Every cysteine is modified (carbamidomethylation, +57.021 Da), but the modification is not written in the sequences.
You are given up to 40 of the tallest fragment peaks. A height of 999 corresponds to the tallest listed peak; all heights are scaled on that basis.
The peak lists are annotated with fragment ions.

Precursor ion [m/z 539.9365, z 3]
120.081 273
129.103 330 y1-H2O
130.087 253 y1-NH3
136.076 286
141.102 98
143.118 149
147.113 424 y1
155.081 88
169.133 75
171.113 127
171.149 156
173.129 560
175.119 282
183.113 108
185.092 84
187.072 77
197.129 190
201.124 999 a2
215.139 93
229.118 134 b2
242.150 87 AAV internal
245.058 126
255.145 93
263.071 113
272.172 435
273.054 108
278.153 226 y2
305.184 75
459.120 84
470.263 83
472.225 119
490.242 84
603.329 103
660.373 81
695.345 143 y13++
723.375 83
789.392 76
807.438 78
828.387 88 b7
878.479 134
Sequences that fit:
1) DLQERADAAEAAVMK (prob. 90%)
PTMs: none | Chemical formula: C66H112N20O25S | Calculated monoisotopic mass: 1616.7828 Da | Mass error: +3.0 ppm | Species: Caenorhabditis elegans | Neutral mass: 1616.788 Da

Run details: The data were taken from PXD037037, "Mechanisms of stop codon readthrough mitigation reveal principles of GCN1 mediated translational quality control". Organisms in this study: Caenorhabditis elegans and Homo sapiens. Proteins were digested with trypsin. Spectra were acquired by HCD fragmentation; the instrument was Q Exactive HF.